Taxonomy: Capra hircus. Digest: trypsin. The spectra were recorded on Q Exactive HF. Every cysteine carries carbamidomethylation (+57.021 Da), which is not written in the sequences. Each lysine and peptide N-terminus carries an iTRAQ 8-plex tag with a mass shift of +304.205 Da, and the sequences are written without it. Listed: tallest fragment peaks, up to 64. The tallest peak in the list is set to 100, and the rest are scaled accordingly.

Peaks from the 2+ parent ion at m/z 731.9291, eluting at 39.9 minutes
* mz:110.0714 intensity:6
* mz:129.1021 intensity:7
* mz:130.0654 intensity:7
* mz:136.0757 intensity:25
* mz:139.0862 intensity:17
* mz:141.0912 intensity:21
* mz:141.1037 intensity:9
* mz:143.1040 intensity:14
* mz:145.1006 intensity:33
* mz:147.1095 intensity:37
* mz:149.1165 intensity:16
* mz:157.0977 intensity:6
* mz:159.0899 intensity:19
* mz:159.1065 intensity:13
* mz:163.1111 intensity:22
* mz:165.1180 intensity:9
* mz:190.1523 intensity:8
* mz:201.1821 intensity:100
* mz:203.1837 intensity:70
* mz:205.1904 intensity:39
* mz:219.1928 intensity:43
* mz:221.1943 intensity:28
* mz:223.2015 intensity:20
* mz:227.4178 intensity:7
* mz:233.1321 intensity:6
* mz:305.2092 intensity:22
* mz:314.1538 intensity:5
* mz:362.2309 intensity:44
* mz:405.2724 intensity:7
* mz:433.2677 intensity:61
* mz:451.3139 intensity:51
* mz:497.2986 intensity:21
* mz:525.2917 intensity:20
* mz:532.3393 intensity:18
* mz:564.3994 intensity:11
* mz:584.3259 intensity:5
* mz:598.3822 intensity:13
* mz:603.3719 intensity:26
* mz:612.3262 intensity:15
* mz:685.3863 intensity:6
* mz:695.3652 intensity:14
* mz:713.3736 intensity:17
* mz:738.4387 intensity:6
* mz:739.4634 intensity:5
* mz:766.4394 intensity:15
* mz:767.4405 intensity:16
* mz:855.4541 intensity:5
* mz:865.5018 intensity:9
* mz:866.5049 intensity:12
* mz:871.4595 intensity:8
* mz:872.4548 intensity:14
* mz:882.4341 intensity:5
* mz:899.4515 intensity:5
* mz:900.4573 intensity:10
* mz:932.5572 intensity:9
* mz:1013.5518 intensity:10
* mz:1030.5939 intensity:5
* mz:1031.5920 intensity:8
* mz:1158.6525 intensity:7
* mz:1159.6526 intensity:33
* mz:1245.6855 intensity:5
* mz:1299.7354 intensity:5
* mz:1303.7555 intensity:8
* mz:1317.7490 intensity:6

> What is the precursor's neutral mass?
Neutral mass: 1461.844 Da; formula: (m/z − 1.00728) × 2.

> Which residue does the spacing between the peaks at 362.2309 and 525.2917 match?
The residue mass of tyrosine (Y) is 163.0633, which matches the gap of 163.0608.

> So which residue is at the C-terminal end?
K, lysine.

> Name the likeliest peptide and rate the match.
GYSTWLK (confident, 98%)

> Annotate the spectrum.
136.0757 Imm-Y, 159.0899 Imm-W, 305.2092 tag ion, 362.2309 b1, 451.3139 y1, 497.2986 a2, 525.2917 b2, 564.3994 y2, 584.3259 a3, 612.3262 b3, 695.3652 b4-H2O, 713.3736 b4, 871.4595 a5, 899.4515 b5

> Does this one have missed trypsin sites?
No missed sites.

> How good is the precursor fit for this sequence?
Theory gives m/z 731.9293; the error is then -0.3 ppm.

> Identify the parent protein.
Radixin (RDX, A0A452FA94), residues 54 to 60; it is shared, with other genes numbering 2.